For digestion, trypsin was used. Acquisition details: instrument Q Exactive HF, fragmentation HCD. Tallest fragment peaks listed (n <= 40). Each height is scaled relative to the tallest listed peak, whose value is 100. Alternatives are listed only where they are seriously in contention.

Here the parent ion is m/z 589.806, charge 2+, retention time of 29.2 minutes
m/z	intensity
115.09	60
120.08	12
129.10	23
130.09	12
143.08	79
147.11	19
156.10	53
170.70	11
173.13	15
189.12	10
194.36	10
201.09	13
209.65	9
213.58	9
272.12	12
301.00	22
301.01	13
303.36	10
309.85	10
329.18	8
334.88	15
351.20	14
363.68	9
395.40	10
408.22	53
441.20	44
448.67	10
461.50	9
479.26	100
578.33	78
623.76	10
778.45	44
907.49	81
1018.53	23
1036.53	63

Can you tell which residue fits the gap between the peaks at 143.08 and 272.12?
The match is glutamate (E): gap 129.04, residue mass 129.04.

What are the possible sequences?
AAEEK(+72.02)VAGGFK
Match probability: 0.90

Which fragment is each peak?
115.09 [a2+]; 120.08 [immonium F]; 129.10 [y1-H2O+]; 130.09 [y1-NH3+]; 143.08 [b2+]; 147.11 [y1+]; 201.09 [int. AE]; 272.12 [b3+]; 351.20 [y3+]; 408.22 [y4+]; 479.26 [y5+]; 578.33 [y6+]; 778.45 [y7+]; 907.49 [y8+]; 1018.53 [y9-H2O+]; 1036.53 [y9+]

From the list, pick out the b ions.
b2 and b3.

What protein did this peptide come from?
Cysteine-rich protein 1 (LOC113216250, A0A9C6XW61, Frankliniella occidentalis), residues 20 to 30 (not unique: other genes encoding it, 1).

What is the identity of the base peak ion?
The peak at m/z 479.26 is assigned to y5+, which represents the last 5 residues (AGGFK), charge 1+.

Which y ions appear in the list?
y1, y3, y4, y5, y6, y7, y8 and y9.